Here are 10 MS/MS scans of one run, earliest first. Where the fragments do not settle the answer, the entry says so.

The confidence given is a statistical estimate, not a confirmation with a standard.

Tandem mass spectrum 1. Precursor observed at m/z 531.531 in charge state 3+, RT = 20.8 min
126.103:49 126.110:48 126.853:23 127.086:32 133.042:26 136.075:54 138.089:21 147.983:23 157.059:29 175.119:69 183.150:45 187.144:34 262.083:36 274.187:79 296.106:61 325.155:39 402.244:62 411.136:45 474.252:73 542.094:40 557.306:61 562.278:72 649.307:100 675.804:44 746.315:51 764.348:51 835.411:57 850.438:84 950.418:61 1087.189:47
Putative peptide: C(+57.02)YSC(+57.02)EEDSC(+57.02)QVR
Estimated probability: 99%
Ions assigned: {"175.119": "y_1 +R", "274.187": "y_2 +V", "402.244": "y_3 +Q", "562.278": "y_4 +C(+57.02)", "649.307": "y_5 +S", "325.155": "y_5(2+)", "764.348": "y_6 +D", "411.136": "b_3 +C(+57.02)YS", "746.315": "y_6-H2O", "133.042": "a_1", "296.106": "a_2", "136.075": "imm. Y"}

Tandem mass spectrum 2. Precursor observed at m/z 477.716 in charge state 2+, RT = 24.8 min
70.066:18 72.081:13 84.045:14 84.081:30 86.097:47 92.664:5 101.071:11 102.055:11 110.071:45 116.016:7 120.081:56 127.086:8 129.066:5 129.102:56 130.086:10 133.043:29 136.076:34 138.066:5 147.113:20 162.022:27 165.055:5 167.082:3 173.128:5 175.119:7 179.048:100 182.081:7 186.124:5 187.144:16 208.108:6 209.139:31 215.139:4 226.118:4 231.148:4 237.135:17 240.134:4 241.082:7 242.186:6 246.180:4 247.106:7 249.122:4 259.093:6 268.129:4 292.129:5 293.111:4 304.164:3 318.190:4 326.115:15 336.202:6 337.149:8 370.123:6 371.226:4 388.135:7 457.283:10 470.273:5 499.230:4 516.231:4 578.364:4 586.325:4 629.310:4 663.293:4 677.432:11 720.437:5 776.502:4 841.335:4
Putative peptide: LKEEEFC(+57.02)
Estimated probability: 95%
Ions assigned: {"179.048": "y_1 +C(+57.02)", "326.115": "y_2 +F", "841.335": "y_6", "242.186": "b_2 +LK", "371.226": "b_3 +E", "629.310": "b_5 +EE", "370.123": "int EEE-H2O", "388.135": "int EEE", "516.231": "int KEEE", "84.045": "imm. E-H2O", "84.081": "imm. K-NH3", "86.097": "imm. L/I", "102.055": "imm. E", "120.081": "imm. F", "133.043": "imm. C(cam)"}

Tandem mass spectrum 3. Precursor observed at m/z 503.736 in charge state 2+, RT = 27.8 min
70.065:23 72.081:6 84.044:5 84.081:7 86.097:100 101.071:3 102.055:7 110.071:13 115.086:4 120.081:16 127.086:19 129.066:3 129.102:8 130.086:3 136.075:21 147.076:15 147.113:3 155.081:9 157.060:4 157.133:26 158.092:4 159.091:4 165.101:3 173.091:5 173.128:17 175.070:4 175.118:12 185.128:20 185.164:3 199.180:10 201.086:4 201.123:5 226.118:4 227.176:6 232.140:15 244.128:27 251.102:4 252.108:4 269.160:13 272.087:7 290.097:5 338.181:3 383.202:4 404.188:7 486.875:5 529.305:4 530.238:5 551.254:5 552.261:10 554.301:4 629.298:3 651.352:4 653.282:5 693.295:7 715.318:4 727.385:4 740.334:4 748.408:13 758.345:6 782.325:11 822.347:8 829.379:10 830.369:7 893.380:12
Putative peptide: IAEYM(+15.99)NHL
Estimated probability: 95%
Ions assigned: {"269.160": "y_2 +HL", "383.202": "y_3 +N", "530.238": "y_4 +M(+15.99)", "693.295": "y_5 +Y", "822.347": "y_6 +E", "893.380": "y_7 +A", "185.128": "b_2 +IA", "758.345": "y_6-CH4SO", "829.379": "y_7-CH4SO", "157.133": "a_2", "84.044": "imm. E-H2O", "86.097": "imm. L/I", "102.055": "imm. E", "110.071": "imm. H", "136.075": "imm. Y"}

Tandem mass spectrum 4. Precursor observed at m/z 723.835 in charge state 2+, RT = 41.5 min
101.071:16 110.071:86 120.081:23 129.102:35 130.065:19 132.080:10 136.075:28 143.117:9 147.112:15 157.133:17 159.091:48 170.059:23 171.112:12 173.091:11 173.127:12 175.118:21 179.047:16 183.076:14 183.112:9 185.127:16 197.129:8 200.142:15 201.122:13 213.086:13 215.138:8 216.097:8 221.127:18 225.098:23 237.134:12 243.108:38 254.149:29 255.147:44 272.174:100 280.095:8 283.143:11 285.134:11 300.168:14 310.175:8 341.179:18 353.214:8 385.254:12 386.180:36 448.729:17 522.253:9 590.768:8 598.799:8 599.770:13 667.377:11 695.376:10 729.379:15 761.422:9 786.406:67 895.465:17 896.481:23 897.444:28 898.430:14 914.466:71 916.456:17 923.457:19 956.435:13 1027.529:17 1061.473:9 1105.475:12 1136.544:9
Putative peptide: TFHFNTVEEVHS
Estimated probability: 55%
Also possible: something unlisted (45%)
Ions assigned: {"243.108": "y_2 +HS", "1061.473": "y_9", "599.770": "y_10(2+) +H", "386.180": "b_3 +TFH", "1105.475": "b_9", "225.098": "y_2-H2O", "522.253": "y_9-H2O(2+)", "590.768": "y_10-H2O(2+)", "221.127": "a_2", "110.071": "imm. H", "120.081": "imm. F"}

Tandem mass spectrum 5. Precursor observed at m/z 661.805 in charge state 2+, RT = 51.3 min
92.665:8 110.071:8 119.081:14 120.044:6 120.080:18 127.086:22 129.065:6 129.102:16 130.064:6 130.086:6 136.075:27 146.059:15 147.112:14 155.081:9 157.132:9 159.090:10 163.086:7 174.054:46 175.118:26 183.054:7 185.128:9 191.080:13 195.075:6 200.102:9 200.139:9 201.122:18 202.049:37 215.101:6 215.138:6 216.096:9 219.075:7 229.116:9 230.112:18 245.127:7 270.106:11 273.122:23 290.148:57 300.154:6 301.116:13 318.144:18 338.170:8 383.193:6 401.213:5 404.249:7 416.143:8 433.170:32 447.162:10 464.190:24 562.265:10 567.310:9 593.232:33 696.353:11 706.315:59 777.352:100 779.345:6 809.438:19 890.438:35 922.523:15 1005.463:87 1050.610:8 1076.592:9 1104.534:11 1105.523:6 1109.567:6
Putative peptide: W(+31.99)VDIALEC(+57.02)ER
Estimated probability: 90%
Ions assigned: {"175.118": "y_1 +R", "464.190": "y_3 +C(+57.02)E", "593.232": "y_4 +E", "706.315": "y_5 +L", "777.352": "y_6 +A", "890.438": "y_7 +I", "1005.463": "y_8 +D", "1104.534": "y_9 +V", "318.144": "b_2 +W(+31.99)V", "433.170": "b_3 +D", "447.162": "y_3-NH3", "191.080": "a_1", "290.148": "a_2", "157.132": "int IA-CO", "185.128": "int IA", "201.122": "int DI-CO", "215.101": "int VD", "229.116": "int DI", "300.154": "int DIA", "159.090": "imm. W"}

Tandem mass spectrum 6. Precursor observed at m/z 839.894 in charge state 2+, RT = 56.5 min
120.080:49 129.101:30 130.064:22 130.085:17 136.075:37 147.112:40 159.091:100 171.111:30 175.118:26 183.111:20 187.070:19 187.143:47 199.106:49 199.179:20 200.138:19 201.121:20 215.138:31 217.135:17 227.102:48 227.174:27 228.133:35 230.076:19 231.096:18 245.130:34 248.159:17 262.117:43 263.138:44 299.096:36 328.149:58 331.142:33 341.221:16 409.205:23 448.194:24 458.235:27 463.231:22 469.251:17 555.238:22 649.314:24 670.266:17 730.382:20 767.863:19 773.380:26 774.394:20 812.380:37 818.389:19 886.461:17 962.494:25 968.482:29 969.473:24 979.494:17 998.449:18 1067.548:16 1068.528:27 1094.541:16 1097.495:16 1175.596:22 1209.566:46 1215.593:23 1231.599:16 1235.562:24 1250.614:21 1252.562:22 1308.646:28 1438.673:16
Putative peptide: no confident match

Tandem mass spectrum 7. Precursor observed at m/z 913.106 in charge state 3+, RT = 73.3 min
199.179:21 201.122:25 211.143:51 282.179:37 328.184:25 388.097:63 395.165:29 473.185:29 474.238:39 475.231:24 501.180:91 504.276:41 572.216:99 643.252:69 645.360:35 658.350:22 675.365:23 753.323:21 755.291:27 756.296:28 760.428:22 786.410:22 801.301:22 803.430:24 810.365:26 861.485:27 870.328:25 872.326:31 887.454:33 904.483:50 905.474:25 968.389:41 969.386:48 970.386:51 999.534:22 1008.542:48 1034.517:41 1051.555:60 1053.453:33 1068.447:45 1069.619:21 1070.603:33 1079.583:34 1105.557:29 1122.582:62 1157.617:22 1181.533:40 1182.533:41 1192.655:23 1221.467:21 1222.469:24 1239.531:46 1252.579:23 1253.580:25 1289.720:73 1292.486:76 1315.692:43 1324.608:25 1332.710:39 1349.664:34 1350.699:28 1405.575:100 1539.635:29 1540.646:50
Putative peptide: GDTFSC(+57.02)MVGHEALPLAFTQK(+43.01)TIDR
Estimated probability: 40%
Also possible: something unlisted (60%)
Ions assigned: {"504.276": "y_4", "675.365": "y_5 +K(+43.01)", "803.430": "y_6 +Q", "904.483": "y_7 +T", "1051.555": "y_8 +F", "1122.582": "y_9 +A", "1332.710": "y_11 +PL", "1221.467": "b_11", "1292.486": "b_12 +A", "1405.575": "b_13 +L", "658.350": "y_5-NH3", "786.410": "y_6-NH3", "887.454": "y_7-NH3", "1034.517": "y_8-NH3", "1105.557": "y_9-NH3", "1315.692": "y_11-NH3", "282.179": "int ALP", "395.165": "int GHEA", "1222.469": "b_11 isotope"}

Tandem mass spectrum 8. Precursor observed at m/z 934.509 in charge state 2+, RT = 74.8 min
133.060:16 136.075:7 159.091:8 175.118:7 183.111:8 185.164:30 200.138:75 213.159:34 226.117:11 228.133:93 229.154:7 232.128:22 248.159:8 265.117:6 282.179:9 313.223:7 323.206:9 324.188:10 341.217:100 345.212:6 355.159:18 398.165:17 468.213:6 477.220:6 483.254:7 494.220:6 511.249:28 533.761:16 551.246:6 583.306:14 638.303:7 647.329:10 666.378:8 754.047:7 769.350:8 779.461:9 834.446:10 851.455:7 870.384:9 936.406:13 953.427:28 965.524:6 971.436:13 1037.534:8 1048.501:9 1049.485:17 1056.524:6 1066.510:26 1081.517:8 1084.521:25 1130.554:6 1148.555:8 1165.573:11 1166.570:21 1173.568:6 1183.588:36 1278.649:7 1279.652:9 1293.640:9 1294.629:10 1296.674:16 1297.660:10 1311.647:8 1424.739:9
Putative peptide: NLIPEGNIGSNTTLVLVN
Estimated probability: 90%
Ions assigned: {"133.060": "y_1 +N", "232.128": "y_2 +V", "345.212": "y_3 +L", "228.133": "b_2 +NL", "341.217": "b_3 +I", "851.455": "b_8", "1311.647": "b_13", "1424.739": "b_14 +L", "323.206": "b_3-H2O", "324.188": "b_3-NH3", "1293.640": "b_13-H2O", "1294.629": "b_13-NH3", "200.138": "a_2", "313.223": "a_3", "398.165": "int PEGN", "511.249": "int PEGNI"}

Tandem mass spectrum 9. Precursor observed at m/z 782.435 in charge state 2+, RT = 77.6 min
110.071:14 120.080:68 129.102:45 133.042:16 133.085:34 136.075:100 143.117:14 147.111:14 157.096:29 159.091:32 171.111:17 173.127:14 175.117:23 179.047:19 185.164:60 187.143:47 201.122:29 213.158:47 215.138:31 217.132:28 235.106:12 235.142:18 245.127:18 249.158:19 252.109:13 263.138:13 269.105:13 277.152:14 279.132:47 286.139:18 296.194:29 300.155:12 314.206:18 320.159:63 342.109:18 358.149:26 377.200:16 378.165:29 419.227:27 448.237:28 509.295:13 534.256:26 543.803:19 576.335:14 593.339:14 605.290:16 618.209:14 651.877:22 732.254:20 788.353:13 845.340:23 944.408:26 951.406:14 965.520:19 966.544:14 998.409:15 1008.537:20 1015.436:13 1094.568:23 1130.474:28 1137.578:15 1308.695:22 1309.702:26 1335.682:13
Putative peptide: LVTLEEFLK(+43.01)ATEK
Estimated probability: 45%
Also possible: something unlisted (55%)
Ions assigned: {"147.111": "y_1 +K", "377.200": "y_3 +TE", "448.237": "y_4 +A", "1008.537": "y_8", "1137.578": "y_9 +E", "213.158": "b_2 +LV", "314.206": "b_3 +T", "129.102": "y_1-H2O", "296.194": "b_3-H2O", "185.164": "a_2", "120.080": "imm. F"}

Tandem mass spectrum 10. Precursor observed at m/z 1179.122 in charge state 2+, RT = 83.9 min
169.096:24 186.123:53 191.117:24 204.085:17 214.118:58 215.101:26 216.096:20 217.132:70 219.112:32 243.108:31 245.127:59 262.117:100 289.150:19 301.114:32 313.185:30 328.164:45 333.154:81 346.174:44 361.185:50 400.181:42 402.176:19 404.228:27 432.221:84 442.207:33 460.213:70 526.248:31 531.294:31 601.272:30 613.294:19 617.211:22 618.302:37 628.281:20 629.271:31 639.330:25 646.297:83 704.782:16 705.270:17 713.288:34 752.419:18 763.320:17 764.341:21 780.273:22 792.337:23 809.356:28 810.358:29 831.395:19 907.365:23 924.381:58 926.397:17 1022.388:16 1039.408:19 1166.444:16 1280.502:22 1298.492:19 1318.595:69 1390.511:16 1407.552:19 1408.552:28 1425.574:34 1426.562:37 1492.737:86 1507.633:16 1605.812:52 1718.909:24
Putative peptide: PALEDLLLGSEANLTC(+57.02)TLTGLR
Estimated probability: 60%
Also possible: something unlisted (40%)
Ions assigned: {"1492.737": "y_14", "1605.812": "y_15 +L", "1718.909": "y_16 +L", "169.096": "b_2 +PA", "526.248": "b_5 +LED", "639.330": "b_6 +L", "752.419": "b_7 +L"}

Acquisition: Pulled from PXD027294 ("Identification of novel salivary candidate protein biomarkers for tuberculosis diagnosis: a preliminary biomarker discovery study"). The sample analysed here came from Homo sapiens. Recorded for this sample: material: saliva. Cleaved with trypsin. Measured on Q Exactive (HCD).